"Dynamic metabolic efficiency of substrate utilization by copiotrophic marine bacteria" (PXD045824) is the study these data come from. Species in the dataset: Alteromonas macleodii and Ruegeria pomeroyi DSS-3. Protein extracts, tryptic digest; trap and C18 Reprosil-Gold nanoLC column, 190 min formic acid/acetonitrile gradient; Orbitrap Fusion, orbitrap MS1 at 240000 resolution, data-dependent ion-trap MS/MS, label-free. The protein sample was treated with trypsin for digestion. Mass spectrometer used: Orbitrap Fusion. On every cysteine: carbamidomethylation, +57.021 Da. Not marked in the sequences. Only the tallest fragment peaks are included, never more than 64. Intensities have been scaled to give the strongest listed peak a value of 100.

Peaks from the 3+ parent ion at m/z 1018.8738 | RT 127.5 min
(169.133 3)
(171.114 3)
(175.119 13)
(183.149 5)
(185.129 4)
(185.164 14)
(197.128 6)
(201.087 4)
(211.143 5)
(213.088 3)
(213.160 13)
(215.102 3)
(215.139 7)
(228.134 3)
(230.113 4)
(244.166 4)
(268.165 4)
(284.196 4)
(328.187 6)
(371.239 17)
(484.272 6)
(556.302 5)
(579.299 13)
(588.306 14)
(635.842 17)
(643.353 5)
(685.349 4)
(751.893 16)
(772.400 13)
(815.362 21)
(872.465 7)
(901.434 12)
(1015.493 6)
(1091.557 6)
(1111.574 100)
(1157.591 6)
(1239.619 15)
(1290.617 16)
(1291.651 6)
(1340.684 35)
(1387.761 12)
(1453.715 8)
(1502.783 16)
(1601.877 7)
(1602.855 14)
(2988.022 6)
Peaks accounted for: int(PV-CO) 169.13, y1 175.12, int(PL-CO) 183.15, int(LA) 185.13, a2 185.16, int(PV) 197.13, int(AE) 201.09, int(PL) 211.14, b2 213.16, int(VD) 215.10, int(TL) 215.14, int(TQ) 230.11, int(APV) 268.17, b3 284.20, int(LVD) 328.19, y3 371.24, b5 484.27, b12-H2O(2+) 579.30, b12(2+) 588.31, b13-H2O(2+) 635.84, y6 643.35, b15(2+) 751.89, y7 772.40, y8 901.43, y10 1111.57, b12-H2O 1157.59, y11 1239.62, y12 1340.68, b14 1387.76, b15 1502.78, b16 1601.88
Plausible peptides: {"VLAEAIAHDGPTLVDVITQPLEESNAPVR": "99%"}
Modifications: none | Chemical formula: C134H220N36O45 | Theoretical neutral mass: 3053.6033 Da | Precursor error: -1.2 ppm | Order not fixed by the main ion series: V1-L2, E4-A5, I6-T12, L13-V14, P20-L21, S24-A26, P27-V28